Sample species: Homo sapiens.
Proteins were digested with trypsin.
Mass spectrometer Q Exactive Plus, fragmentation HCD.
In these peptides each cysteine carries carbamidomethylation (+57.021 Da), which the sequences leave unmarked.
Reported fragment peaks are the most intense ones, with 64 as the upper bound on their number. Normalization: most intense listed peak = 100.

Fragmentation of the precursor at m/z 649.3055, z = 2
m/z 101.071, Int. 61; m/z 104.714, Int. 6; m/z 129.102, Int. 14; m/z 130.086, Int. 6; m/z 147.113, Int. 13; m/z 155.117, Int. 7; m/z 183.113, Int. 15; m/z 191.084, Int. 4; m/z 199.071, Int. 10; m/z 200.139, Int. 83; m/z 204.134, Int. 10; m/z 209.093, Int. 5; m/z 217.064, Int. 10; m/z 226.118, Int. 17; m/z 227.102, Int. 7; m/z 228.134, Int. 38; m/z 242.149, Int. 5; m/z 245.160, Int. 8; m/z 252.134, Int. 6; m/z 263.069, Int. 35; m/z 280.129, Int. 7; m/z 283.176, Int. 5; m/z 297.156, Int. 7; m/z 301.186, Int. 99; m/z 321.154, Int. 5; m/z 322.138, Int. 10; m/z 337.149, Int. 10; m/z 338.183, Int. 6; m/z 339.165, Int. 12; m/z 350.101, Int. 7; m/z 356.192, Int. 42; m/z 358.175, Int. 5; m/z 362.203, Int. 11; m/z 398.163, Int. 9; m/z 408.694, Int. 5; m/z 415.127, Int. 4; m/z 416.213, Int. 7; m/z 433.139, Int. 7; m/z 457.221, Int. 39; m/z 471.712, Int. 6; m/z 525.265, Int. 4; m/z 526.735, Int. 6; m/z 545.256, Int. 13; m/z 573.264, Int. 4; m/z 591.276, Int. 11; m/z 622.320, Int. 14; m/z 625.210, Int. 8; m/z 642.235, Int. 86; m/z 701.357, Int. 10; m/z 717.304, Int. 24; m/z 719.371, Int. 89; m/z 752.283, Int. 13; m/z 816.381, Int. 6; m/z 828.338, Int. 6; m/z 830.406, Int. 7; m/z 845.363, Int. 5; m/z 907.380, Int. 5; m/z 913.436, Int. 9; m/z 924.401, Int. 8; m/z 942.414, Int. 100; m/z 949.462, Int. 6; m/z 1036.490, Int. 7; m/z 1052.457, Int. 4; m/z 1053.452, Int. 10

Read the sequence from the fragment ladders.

The precursor ion at m/z 649.3055 carries charge 2+, so its neutral mass is 1296.596 Da.

From the C-terminus, the y series, with water plus one proton (19.018) as its origin:
y1 147.113: +128.095 = K
y2 204.134: +57.021 = G
y3 301.186: +97.052 = P
y4 416.213: +115.027 = D
y5 545.256: +129.043 = E
y7 717.304: +172.048 = possibly D + G
y8 845.363: +128.059 = Q
y9 942.414: +97.051 = P
From the end of the y ladder to the whole peptide (MH+): 355.19 = unidentified residues

The b ions, taken from the N-terminus, build up from a proton (1.007):
b2 228.134: +227.127 = possibly A + R, or L/I + N, or Q + V
b3 356.192: +128.058 = Q

Sequence with mass gaps: (227.127 Da)QPQ(172.048 Da)EDPGK.

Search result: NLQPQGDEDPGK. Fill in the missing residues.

NL weighs 227.127, for the gap of 227.127.
GD weighs 172.048, for the gap of 172.048.
Whole peptide: calculated 1296.595 Da, measured 1296.596.

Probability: 99%
Identified fragments: 147.113 [y(1)], 204.134 [y(2)], 301.186 [y(3)], 416.213 [y(4)], 545.256 [y(5)], 717.304 [y(7)], 845.363 [y(8)], 942.414 [y(9)], 471.712 [y(9)++], 228.134 [b(2)], 356.192 [b(3)], 129.102 [y(1)-H2O], 130.086 [y(1)-NH3], 283.176 [y(3)-H2O], 828.338 [y(8)-NH3], 924.401 [y(9)-H2O], 1052.457 [y(10)-H2O], 1053.452 [y(10)-NH3], 526.735 [y(10)-H2O++], 338.183 [b(3)-H2O], 339.165 [b(3)-NH3], 200.139 [a(2)], 226.118 [internal QP], 242.149 [internal LQ], 398.163 [internal PQGD], 642.235 [internal PQGDED], 101.071 [Q immonium]
Apparently also in the isolation window: M[Oxidation]DSTEPPYSQK/2 at m/z 649.78, with 263.069 [b(2)], 350.101 [b(3)], 362.203 [y(3)], 525.265 [y(4)], 622.320 [y(5)], 719.371 [y(6)], 949.462 [y(8)], 1036.490 [y(9)]